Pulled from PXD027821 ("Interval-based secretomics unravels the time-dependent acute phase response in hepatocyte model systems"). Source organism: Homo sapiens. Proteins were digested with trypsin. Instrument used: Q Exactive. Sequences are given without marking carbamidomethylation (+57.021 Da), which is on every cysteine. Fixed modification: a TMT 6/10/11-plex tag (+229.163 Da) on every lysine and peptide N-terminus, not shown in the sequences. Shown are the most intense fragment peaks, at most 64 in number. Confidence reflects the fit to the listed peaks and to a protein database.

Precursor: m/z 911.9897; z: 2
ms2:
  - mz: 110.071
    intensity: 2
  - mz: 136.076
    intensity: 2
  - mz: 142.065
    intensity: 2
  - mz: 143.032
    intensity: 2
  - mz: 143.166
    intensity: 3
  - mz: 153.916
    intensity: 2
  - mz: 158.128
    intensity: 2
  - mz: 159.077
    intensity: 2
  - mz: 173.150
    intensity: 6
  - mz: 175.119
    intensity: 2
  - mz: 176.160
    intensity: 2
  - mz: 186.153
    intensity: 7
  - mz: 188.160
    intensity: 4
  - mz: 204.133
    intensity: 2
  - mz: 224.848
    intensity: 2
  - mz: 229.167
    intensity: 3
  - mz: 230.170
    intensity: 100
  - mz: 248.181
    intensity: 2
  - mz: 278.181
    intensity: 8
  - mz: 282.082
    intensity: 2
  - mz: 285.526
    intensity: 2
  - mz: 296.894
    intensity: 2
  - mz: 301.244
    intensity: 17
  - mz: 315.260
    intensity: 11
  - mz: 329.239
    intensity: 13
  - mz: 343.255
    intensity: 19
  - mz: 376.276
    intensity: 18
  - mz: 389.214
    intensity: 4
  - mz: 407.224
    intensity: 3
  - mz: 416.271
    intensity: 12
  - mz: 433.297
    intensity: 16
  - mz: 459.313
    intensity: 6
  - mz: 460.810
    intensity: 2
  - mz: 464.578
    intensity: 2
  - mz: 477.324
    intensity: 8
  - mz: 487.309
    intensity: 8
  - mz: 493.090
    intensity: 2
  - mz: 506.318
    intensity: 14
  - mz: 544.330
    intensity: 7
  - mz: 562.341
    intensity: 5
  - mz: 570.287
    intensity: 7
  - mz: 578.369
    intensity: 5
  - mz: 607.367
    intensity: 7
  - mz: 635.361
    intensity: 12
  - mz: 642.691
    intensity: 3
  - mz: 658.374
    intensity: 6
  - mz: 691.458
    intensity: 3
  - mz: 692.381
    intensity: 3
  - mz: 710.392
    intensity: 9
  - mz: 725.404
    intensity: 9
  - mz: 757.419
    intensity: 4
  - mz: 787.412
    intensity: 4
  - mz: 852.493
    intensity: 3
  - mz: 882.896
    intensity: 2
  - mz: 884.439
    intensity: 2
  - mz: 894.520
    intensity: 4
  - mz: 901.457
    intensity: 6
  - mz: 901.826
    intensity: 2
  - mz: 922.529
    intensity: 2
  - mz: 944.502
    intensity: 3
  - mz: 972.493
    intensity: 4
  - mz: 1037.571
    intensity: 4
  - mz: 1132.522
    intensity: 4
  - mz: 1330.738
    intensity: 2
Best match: VSAGNENACLTTK
Estimated confidence: very high
Chemical formula: C70[13C]8H133N19[15N]2O26S
Calculated mass: 1821.9660 Da
Precursor mass error: -0.7 ppm
Cleavages seen: 12 of 12
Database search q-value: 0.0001
Protein: Terminal uridylyltransferase 7 (TUT7, Q5VYS8)
Residues the ladder does not order: none
Interpreted peaks:
* 376.276 = y1
* 477.324 = y2
* 578.369 = y3
* 691.458 = y4
* 922.529 = y6
* 329.239 = b1
* 416.271 = b2
* 487.309 = b3
* 544.330 = b4
* 658.374 = b5
* 787.412 = b6
* 901.457 = b7
* 972.493 = b8
* 1132.522 = b9
* 884.439 = b7-NH3
* 301.244 = a1
* 459.313 = a3
* 944.502 = a8
* 230.170 = whole tag